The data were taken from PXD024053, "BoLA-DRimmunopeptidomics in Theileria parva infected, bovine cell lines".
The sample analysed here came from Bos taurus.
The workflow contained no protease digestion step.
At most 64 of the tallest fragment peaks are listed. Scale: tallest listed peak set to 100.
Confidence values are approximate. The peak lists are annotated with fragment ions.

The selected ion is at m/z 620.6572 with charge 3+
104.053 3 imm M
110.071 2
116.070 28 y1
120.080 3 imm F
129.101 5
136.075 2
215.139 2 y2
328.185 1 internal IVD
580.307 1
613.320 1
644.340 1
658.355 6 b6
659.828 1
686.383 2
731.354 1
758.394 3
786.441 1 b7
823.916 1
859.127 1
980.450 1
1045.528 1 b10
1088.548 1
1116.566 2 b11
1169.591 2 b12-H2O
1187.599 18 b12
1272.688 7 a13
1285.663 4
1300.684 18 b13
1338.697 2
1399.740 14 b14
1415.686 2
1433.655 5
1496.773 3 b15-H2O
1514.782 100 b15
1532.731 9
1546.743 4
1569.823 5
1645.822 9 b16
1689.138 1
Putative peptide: DGPKFLKSGDAAIVDMVP - 0.99
Elemental formula: C83H134N20O26S | Share of listed intensity explained: 79% | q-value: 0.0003